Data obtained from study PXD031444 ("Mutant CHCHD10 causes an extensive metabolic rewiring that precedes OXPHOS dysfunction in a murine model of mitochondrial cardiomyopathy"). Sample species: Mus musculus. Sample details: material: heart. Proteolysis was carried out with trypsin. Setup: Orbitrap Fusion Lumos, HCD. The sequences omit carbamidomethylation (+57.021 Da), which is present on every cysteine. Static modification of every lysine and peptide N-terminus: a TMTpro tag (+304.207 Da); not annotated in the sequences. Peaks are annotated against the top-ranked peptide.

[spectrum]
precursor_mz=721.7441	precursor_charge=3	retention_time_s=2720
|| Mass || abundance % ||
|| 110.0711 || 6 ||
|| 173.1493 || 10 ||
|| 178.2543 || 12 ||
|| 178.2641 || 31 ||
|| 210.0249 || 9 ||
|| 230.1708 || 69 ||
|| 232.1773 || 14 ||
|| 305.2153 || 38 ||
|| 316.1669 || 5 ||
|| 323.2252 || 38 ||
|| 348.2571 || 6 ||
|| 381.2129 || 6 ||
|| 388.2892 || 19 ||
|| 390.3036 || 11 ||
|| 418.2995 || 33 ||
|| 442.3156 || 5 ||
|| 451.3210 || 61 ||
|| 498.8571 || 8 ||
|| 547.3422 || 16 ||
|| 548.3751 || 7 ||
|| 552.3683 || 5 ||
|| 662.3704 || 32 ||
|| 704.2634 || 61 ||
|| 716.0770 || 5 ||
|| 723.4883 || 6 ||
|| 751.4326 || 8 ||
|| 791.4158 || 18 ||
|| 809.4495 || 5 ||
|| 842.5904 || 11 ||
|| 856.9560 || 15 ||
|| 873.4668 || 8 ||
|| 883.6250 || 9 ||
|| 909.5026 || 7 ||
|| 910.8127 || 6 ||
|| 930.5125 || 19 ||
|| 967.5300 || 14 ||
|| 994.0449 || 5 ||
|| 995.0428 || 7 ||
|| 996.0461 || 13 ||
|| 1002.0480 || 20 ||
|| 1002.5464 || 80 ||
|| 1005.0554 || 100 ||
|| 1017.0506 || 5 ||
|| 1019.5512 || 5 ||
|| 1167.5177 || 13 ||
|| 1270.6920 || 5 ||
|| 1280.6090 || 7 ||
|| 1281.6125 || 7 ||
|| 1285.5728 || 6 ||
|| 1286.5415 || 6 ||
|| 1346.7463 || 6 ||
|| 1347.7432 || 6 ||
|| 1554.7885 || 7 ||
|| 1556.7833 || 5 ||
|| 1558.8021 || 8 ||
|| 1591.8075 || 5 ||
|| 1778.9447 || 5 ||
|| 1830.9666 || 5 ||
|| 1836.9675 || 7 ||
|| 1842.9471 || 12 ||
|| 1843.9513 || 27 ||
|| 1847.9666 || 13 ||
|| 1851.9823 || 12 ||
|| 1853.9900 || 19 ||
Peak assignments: y1+ +K = 451.3210 | y2+ +K = 883.6250 | y2++ = 442.3156 | y3++ +L = 498.8571 | y7++ = 751.4326 | y9++ +ED = 873.4668 | b1+ +L = 418.2995 | b2+ +E = 547.3422 | b3+ +D = 662.3704 | b4+ +E = 791.4158 | b7+ +CSE = 1167.5177 | b8+ +L = 1280.6090 | b9++ +K = 856.9560 | a1+ = 390.3036 | tag ion = 305.2153 | b8+ isotope = 1281.6125
First choice: LEDECSELKK
ID confidence: very strong
Other contenders: none in contention
Formula: C75[13C]21H162N16[15N]6O30S | Precursor error: +1.4 ppm | Intensity explained: 28% | Bond coverage: 7 of 9 | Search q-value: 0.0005 | Neutral mass: 2162.210 Da